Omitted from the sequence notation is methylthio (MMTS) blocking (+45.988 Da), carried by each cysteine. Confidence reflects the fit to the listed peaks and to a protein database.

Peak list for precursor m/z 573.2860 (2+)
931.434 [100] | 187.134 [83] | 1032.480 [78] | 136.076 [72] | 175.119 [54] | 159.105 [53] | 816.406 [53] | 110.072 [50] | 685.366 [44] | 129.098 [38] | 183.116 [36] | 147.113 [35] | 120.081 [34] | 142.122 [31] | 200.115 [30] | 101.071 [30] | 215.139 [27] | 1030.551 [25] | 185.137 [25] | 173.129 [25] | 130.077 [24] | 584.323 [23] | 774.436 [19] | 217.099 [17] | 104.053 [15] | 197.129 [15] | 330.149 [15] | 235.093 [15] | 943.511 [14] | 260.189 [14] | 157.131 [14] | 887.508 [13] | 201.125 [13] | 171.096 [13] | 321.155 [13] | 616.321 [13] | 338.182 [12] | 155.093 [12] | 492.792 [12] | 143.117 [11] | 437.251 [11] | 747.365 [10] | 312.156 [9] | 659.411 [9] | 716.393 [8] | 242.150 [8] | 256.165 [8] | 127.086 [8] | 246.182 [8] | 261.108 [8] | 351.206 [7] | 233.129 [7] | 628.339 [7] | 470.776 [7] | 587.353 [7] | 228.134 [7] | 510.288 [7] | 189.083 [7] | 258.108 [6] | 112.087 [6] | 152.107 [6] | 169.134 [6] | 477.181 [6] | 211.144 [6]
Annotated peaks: 175.119 -> y1; 338.182 -> y2; 437.251 -> y3; 584.323 -> y4; 685.366 -> y5; 816.406 -> y6; 931.434 -> y7; 1032.480 -> y8; 215.139 -> b2; 321.155 -> y2-NH3; 197.129 -> b2-H2O; 312.156 -> b3-H2O; 104.053 -> imm(M); 112.087 -> imm(R-NH3); 120.081 -> imm(F); 136.076 -> imm(Y)
Ranking: {"ITDMTFVYR": "99%"}
Modified residues: none
Molecular formula: C52H80N12O15S
Intensity explained: 41%
Bond coverage: 8 of 8
Protein match: G-rich RNA sequence binding factor 1 (GRSF1, A0A8V0XM09)
Location: 250-258
Order not shown by the fragments: none

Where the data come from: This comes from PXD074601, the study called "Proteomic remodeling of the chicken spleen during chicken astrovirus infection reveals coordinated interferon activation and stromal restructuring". The sample is from Gallus gallus. Peptides were produced with trypsin as the protease. These spectra were measured on Q Exactive.